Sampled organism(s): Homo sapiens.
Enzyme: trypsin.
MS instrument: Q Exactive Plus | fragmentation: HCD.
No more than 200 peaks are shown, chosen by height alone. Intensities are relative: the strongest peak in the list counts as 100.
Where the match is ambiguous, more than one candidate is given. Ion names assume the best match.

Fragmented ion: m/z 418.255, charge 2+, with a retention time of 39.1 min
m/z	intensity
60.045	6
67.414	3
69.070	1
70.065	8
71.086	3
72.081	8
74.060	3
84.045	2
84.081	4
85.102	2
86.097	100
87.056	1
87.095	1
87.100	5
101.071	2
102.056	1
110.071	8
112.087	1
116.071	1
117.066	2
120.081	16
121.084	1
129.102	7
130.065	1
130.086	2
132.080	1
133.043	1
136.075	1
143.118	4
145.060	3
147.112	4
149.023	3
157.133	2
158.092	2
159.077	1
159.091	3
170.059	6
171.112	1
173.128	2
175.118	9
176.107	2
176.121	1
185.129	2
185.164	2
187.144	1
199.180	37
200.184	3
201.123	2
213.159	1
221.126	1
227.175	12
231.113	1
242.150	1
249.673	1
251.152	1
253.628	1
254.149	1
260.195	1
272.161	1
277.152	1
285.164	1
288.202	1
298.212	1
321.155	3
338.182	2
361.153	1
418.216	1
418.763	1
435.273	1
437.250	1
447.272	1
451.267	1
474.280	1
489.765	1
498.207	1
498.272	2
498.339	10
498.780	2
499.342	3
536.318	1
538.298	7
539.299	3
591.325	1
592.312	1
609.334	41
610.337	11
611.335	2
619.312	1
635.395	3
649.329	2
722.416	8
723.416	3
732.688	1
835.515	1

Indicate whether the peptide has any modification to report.
No, nothing to report.

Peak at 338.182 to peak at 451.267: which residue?
It works out to 113.085, which fits leucine or isoleucine (L/I) (residue mass 113.084).

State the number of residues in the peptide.
Residue count: 7.

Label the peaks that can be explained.
y1 +R 175.118
y2 +Y 338.182
y3 +L 451.267
y4 +S 538.298
y5 +A 609.334
y6 +L 722.416
b2 +LL 227.175
b3 +A 298.212
y1-NH3 158.092
y2-NH3 321.155
y5-H2O 591.325
y5-NH3 592.312
a2 199.180
int LA-CO 157.133
int AS 159.077
int SL-CO 173.128
int LA 185.129
int SL 201.123
int LAS-H2O 254.149
int LAS 272.161
int LY 277.152
S immonium 60.045
L/I immonium 86.097
R-NH3 immonium 112.087
Y immonium 136.075
L/I immonium iso1 87.100
y1 iso1 176.121
a2 iso1 200.184
y4 iso1 539.299
y5 iso1 610.337
y5 iso2 611.335
y6 iso1 723.416

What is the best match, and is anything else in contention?
LLASLYR (98%)

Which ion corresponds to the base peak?
m/z 86.097 is labelled L/I immonium, which refers to the immonium ion of leucine or isoleucine.

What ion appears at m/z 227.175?
Ion b2 is the peak at m/z 227.175: the first 2 residues (LL), charge 1+.

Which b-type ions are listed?
b2 and b3.